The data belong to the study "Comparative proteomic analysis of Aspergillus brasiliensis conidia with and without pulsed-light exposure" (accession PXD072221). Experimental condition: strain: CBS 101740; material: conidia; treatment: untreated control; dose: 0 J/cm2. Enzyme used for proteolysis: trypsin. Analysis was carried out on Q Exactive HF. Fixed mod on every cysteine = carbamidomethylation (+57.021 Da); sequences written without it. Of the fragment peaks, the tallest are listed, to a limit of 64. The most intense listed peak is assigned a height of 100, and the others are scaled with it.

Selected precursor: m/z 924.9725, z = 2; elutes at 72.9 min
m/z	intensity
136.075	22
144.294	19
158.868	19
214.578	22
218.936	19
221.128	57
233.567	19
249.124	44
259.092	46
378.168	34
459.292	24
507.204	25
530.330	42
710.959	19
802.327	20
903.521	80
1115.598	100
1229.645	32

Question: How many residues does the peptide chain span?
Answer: Number of residues: 16.

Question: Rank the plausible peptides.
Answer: TFEEINPDPYIAAQLK (prob. 0.99)

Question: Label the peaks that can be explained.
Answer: imm(Y) (136.075) | a2+ (221.128) | b2+ (249.124) | int(EE) (259.092) | b3+ (378.168) | y4+ (459.292) | b4+ (507.204) | y5+ (530.330) | y8+ (903.521) | y10+ (1115.598) | y11+ (1229.645)

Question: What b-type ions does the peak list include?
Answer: b2, b3 and b4.

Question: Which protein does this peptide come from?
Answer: linoleate 8R-lipoxygenase (ASPBRDRAFT_127895, A0A1L9UH05), residues 503 to 518.

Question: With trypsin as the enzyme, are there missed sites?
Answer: Zero missed sites.